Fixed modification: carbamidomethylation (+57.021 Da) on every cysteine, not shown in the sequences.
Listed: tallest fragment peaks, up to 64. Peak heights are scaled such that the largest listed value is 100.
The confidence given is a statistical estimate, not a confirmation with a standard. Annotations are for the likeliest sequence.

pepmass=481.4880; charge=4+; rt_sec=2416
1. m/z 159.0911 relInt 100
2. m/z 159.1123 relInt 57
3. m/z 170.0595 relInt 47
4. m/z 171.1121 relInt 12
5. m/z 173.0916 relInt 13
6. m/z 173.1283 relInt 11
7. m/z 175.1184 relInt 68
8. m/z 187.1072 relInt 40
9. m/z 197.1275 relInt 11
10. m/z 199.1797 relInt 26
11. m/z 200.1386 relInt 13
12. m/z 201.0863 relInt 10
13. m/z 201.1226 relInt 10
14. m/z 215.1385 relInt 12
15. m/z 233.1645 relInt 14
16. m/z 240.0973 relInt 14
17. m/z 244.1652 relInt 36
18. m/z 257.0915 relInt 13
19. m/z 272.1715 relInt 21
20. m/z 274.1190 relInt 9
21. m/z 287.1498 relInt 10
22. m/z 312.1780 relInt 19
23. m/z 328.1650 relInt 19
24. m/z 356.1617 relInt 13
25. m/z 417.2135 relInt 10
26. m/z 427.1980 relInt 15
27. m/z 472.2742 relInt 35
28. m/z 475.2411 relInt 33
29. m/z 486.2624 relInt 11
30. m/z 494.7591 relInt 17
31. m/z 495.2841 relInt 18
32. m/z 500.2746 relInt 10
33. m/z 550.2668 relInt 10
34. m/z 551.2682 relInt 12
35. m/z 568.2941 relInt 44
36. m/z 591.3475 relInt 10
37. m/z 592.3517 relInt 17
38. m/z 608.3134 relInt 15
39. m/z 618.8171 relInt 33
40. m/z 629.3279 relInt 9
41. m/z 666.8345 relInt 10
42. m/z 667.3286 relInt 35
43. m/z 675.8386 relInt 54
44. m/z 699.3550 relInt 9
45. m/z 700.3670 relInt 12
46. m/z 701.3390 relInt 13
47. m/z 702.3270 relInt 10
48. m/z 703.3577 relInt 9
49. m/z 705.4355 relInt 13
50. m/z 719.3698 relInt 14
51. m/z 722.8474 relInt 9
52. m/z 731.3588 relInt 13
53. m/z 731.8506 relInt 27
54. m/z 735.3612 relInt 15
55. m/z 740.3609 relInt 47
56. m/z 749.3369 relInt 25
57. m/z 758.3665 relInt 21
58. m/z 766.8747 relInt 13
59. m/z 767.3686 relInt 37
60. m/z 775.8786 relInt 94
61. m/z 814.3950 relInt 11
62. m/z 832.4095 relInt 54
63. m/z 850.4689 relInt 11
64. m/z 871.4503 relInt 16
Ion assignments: 175.1184 = y1, 312.1780 = y2, 475.2411 = y3, 735.3612 = y5, 832.4095 = y6, 494.7591 = y7 2+, 568.2941 = y8 2+, 618.8171 = y9 2+, 675.8386 = y10 2+, 740.3609 = y11 2+, 775.8786 = y12 2+, 274.1190 = b2, 666.8345 = y10-H2O 2+, 667.3286 = y10-NH3 2+, 731.3588 = y11-H2O 2+, 731.8506 = y11-NH3 2+, 766.8747 = y12-H2O 2+, 767.3686 = y12-NH3 2+, 159.1123 = int SV-CO, 171.1121 = int VA, 173.0916 = int AE-CO, 187.1072 = int SV, 201.0863 = int AE, 159.0911 = immonium W
Potential peptides:
- WSVAENTFRPPYYHR (0.99)
Theoretical neutral mass: 1921.9224 Da
Precursor error: +0.3 ppm
Matched intensity: 58%
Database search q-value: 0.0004

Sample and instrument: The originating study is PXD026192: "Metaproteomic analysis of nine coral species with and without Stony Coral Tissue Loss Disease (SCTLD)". Conditions of this sample: organism: Meandrina meandrites; material: coral nubbin (tissue with skeleton). Digestion of the proteins employed trypsin. The instrument was Orbitrap Fusion Lumos.